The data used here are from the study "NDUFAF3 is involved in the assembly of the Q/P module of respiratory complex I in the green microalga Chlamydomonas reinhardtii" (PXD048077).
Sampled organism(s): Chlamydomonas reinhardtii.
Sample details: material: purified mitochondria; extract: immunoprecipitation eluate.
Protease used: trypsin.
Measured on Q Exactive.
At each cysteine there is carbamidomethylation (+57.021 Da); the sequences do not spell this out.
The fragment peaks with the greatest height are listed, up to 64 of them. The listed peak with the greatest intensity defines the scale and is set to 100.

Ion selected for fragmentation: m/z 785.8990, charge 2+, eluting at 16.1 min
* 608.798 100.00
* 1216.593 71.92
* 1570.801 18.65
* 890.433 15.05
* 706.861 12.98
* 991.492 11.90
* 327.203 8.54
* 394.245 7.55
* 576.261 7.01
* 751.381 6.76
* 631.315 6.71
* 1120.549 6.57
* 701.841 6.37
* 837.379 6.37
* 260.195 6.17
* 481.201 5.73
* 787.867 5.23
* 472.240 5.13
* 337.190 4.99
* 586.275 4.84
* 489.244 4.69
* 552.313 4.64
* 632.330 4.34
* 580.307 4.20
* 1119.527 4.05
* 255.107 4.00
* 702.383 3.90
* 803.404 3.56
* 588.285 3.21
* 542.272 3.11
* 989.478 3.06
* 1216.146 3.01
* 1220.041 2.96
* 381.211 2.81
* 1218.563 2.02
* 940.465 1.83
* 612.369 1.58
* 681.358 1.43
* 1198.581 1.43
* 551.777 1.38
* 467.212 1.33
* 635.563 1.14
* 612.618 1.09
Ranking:
1. ASPVPGATSTAAAAQDR (99%)
Modified residues: none
Molecular formula: C64H107N21O25
Intensity explained: 67%
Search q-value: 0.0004
Residues whose order the peaks leave open: A1-S2, P3-V4, G6-A7, T10-A11, A14-R17
Fragment annotation: 489.244 = y4, 631.315 = y6 +AA, 803.404 = y8 +TA, 890.433 = y9 +S, 991.492 = y10 +T, 1119.527 = y12 +GA, 1216.593 = y13 +P, 608.798 = y13^2+, 706.861 = y15^2+ +PV, 580.307 = b7, 681.358 = b8 +T, 940.465 = b11 +STA, 542.272 = y5-H2O, 1198.581 = y13-H2O, 337.190 = b4-H2O, 552.313 = a7, 381.211 = int(SPVP)